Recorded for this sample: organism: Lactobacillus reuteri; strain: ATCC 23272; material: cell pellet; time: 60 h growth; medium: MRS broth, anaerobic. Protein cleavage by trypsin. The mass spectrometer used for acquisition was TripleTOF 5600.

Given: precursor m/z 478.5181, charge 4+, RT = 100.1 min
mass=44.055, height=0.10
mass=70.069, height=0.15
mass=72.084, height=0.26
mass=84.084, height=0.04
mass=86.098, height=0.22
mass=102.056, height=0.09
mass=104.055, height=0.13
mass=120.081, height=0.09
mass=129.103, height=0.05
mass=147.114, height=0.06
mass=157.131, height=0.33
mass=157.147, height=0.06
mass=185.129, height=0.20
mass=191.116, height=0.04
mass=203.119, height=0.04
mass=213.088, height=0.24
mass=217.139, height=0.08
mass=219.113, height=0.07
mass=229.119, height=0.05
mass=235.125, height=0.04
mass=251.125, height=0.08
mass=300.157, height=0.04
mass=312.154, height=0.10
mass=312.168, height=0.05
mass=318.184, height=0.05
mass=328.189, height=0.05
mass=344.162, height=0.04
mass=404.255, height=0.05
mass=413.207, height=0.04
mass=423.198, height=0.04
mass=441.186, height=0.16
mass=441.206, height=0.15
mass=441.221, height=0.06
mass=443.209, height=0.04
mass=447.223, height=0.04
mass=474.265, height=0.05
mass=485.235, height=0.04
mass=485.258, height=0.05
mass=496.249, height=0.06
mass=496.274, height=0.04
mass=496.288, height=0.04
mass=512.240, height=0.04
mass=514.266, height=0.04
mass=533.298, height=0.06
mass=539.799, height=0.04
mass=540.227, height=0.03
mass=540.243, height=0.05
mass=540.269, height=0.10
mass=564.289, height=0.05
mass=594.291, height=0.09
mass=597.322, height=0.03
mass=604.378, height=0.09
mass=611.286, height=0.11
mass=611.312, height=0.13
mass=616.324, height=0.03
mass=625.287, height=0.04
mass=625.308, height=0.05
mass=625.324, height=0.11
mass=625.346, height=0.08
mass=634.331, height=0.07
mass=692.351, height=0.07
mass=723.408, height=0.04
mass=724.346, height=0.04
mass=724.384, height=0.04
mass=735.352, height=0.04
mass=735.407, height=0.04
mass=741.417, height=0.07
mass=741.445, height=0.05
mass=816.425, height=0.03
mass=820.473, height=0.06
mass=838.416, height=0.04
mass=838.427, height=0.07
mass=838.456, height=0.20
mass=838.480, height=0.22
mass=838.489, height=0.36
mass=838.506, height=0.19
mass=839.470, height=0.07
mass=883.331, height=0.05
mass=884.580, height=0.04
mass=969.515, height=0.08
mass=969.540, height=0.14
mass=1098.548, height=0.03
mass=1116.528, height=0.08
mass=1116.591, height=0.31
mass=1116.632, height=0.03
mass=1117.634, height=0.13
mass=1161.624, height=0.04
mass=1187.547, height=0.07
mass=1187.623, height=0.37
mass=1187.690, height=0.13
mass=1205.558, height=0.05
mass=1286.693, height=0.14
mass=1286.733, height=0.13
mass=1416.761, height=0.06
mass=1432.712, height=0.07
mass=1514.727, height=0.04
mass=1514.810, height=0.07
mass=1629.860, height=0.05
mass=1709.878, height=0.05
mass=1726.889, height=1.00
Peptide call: unassigned